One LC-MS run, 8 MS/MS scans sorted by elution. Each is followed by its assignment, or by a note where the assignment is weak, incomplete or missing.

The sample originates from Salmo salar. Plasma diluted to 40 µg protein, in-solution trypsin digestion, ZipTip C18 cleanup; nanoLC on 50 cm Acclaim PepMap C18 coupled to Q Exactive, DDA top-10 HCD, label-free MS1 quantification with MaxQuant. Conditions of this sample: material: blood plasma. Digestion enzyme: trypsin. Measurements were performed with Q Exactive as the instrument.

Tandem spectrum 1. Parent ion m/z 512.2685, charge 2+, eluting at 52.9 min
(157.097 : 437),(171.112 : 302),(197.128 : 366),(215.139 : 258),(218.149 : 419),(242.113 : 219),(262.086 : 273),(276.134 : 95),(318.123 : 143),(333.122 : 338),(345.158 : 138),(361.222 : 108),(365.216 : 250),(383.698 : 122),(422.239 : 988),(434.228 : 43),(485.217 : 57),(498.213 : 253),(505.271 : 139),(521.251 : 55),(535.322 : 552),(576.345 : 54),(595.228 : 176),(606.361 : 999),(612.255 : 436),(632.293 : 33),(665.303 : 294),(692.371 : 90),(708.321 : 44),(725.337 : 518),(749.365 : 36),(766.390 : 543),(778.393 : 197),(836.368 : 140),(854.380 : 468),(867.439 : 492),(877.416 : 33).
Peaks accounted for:
y2 +AK: 218.149
y3 +F: 365.216
y4 +G: 422.239
y5 +I: 535.322
y6 +A: 606.361
y7 +C(cam): 766.390
y7++: 383.698
y8 +T: 867.439
b2 +GV: 157.097
b9: 877.416
y7-NH3: 749.365
TC(cam) internal: 262.086
GFA internal: 276.134
TC(cam)A internal: 333.122
C(cam)AI internal: 345.158
Candidate: GVTC(cam)AIGFAK
Match probability: 0.99
Alternative assignments: none
Elemental formula: C45H74N12O13S
Explained intensity: 57%
Species: Salmo salar
Measured neutral mass: 1022.522 Da
Looks chimeric with: GLELNYC(cam)R/2 at m/z 512.75, with b2 171.112, y3 498.213, y4 612.255, y5 725.337, y6 854.380

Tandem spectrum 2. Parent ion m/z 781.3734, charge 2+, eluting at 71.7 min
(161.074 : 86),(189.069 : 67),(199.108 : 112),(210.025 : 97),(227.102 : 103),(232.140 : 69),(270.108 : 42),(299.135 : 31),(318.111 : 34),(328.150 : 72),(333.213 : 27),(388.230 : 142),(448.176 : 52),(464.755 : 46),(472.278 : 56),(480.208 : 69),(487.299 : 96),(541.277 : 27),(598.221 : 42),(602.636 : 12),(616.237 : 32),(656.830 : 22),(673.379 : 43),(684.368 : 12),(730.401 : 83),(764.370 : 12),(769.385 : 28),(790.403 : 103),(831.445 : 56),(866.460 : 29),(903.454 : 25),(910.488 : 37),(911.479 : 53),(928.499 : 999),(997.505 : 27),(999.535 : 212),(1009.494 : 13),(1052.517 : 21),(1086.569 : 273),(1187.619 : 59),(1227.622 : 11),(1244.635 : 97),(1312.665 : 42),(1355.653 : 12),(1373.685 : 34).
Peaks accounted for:
y2 +GR: 232.140
y4 +GV: 388.230
y5 +V: 487.299
y6 +W: 673.379
y7 +G: 730.401
y8 +T: 831.445
y9 +P: 928.499
y9++: 464.755
y10 +A: 999.535
y11 +S: 1086.569
y12 +T: 1187.619
y13 +G: 1244.635
y14 +E: 1373.685
b2 +GM: 189.069
b3 +E: 318.111
y9-H2O: 910.488
y9-NH3: 911.479
y13-NH3: 1227.622
b7-H2O: 616.237
a2: 161.074
PT internal: 199.108
PTGWV internal: 541.277
Candidate: GMEGTSAPTGWVGVGR
Match probability: 0.99
Alternative assignments: none
Elemental formula: C66H104N20O22S
Explained intensity: 74%
Species: Salmo salar
Measured neutral mass: 1560.732 Da

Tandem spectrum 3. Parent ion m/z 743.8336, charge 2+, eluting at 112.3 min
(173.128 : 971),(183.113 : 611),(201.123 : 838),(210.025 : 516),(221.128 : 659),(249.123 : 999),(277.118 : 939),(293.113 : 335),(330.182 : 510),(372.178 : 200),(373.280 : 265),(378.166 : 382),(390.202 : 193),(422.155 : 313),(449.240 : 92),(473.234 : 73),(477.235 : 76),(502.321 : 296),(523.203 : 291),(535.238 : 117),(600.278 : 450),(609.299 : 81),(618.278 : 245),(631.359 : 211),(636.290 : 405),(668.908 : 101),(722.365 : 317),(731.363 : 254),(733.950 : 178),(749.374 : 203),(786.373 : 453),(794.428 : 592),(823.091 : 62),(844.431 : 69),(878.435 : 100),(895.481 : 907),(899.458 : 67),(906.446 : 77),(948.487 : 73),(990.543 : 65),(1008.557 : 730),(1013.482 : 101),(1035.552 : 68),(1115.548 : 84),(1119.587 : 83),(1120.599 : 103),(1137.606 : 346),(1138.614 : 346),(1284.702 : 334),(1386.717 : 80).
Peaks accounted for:
y3 +ENK: 390.202
y4 +S: 477.235
y7 +PPD: 786.373
y8 +L: 899.458
Candidate: QEESNLPPDSENK
Match probability: 0.65
Alternative assignments: anything else (0.35)
Measured neutral mass: 1485.653 Da

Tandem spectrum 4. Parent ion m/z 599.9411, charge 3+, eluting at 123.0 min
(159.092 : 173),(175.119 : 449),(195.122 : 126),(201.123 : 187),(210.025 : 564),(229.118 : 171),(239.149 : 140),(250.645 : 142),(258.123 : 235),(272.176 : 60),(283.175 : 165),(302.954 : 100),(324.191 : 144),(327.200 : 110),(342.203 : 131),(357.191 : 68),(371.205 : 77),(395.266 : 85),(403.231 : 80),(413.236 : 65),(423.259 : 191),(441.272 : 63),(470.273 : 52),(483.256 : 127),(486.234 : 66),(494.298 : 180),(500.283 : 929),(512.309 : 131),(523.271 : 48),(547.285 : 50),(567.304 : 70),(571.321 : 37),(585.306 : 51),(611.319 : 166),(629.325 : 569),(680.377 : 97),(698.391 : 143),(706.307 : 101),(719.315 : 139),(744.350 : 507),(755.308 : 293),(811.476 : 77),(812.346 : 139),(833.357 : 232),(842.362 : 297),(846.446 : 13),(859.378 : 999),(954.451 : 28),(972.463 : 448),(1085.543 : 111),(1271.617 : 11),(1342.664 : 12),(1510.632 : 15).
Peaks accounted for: -
Candidate: no reliable match
Measured neutral mass: 1796.801 Da

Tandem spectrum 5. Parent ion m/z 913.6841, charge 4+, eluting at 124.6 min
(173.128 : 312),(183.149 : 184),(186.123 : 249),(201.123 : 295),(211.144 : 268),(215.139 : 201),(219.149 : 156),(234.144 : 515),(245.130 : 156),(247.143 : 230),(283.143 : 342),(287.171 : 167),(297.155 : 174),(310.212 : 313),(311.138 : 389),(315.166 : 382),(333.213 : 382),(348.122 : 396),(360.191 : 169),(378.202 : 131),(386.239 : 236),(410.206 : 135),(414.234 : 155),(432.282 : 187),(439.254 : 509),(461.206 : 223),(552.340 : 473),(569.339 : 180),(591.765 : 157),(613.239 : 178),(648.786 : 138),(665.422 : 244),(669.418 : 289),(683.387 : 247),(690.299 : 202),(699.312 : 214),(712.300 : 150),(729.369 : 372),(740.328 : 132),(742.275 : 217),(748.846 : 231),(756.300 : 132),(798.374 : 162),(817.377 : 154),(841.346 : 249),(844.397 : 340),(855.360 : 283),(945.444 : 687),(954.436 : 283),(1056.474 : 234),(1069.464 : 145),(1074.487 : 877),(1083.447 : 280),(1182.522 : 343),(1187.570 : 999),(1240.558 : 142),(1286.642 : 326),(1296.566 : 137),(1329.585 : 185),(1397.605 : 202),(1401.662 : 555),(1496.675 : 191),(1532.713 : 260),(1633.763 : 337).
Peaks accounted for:
y2 +SK: 234.144
y3 +V: 333.213
y4 +V: 432.282
y5 +H: 569.339
y6 +C(cam): 729.369
y7 +D: 844.397
y8 +T: 945.444
y9 +E: 1074.487
y10 +L: 1187.570
y11 +V: 1286.642
y12 +D: 1401.662
y13 +M: 1532.713
y14 +T: 1633.763
y14++: 817.377
b2 +LS: 201.123
b3 +N: 315.166
b4 +V: 414.234
b13: 1397.605
b13++: 699.312
b14 +V: 1496.675
b14++: 748.846
b15++ +V: 798.374
y9-H2O: 1056.474
b3-H2O: 297.155
b13-H2O++: 690.299
b14-NH3++: 740.328
a2: 173.128
a3: 287.171
a4: 386.239
LT internal: 215.139
VF-CO internal: 219.149
VF internal: 247.143
FY-CO internal: 283.143
FY internal: 311.138
TMD internal: 348.122
YLT-H2O internal: 360.191
YLT internal: 378.202
VFY internal: 410.206
LTMD internal: 461.206
Candidate: LSNVNQMEHGETGVVFYLTMDVLETDC(cam)HVVSK
Match probability: 0.98
Alternative assignments: none
Elemental formula: C157H247N41O53S3
Explained intensity: 67%
Species: Salmo salar
Measured neutral mass: 3650.707 Da

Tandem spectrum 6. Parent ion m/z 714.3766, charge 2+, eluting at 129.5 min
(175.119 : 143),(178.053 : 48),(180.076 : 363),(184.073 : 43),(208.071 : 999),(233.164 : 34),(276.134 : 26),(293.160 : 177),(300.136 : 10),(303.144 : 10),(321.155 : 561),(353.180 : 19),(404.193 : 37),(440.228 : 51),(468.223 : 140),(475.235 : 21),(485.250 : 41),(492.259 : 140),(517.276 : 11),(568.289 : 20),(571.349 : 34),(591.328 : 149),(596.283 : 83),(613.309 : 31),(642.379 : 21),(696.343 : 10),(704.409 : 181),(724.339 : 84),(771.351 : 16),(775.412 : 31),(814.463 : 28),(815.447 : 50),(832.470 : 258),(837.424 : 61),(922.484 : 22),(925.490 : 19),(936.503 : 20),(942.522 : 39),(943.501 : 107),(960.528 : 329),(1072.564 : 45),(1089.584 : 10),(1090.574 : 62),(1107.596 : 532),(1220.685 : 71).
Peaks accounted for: -
Candidate: unassigned
Measured neutral mass: 1426.739 Da

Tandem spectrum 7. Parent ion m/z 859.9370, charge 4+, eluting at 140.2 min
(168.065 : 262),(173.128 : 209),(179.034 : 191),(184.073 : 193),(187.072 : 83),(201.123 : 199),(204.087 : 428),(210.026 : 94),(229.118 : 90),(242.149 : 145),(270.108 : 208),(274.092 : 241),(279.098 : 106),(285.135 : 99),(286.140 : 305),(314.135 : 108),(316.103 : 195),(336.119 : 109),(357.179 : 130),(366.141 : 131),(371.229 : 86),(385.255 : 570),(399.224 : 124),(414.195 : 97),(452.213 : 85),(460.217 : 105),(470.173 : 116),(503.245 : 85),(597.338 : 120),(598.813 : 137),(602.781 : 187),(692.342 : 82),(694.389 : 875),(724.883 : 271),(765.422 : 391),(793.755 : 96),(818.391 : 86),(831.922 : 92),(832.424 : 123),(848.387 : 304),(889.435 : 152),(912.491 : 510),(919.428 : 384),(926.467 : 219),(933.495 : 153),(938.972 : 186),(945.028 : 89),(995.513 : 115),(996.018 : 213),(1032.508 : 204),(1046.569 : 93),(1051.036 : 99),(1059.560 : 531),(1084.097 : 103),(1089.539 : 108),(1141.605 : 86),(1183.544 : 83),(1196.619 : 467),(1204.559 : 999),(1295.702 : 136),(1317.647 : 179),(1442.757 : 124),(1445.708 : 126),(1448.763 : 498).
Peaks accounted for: -
Candidate: unknown
Measured neutral mass: 3435.719 Da

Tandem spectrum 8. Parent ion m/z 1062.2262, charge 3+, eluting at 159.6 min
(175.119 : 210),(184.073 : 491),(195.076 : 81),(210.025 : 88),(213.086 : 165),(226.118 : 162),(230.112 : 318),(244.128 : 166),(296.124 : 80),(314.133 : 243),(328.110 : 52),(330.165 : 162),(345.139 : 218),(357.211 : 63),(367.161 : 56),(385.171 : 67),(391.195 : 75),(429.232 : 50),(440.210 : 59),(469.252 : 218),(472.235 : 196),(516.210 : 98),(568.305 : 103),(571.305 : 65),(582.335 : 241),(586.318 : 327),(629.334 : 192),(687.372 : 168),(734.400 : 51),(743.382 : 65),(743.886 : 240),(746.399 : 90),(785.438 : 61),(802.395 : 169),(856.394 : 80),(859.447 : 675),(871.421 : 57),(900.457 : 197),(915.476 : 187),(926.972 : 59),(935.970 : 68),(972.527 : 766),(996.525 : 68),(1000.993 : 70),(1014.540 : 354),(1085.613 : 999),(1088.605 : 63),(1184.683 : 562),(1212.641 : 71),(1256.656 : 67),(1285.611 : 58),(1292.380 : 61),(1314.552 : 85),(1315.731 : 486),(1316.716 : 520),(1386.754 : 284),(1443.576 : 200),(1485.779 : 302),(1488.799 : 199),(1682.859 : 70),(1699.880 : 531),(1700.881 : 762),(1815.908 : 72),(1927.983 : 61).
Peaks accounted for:
y1 +R: 175.119
y3 +FF: 469.252
y4 +I: 582.335
y6 +NY: 859.447
y7 +I: 972.527
y8 +L: 1085.613
y9 +V: 1184.683
y10 +M: 1315.731
y11 +A: 1386.754
y14 +PDT: 1699.880
y16 +LD: 1927.983
b2 +TQ: 230.112
b3 +D: 345.139
b5 +KI: 586.318
b6 +T: 687.372
b7 +D: 802.395
b8 +I: 915.476
b9 +V: 1014.540
b11++ +KD: 629.334
b13 +LD: 1485.779
b13++: 743.382
b18++: 1000.993
y14-NH3: 1682.859
b2-NH3: 213.086
b3-NH3: 328.110
b5-H2O: 568.305
b9-H2O: 996.525
b13-H2O++: 734.400
b17-NH3++: 926.972
DK internal: 244.128
PDT-H2O internal: 296.124
PDT internal: 314.133
ITD internal: 330.165
DKI internal: 357.211
PDTA internal: 385.171
INY internal: 391.195
TDIV internal: 429.232
KDLD internal: 472.235
PDTAM internal: 516.210
y14 iso1: 1700.881
Candidate: TQDKITDIVKDLDPDTAMVLINYIFFR
Match probability: 0.99
Alternative assignments: none
Elemental formula: C145H230N34O44S
Explained intensity: 76%
Species: Salmo salar
Measured neutral mass: 3183.657 Da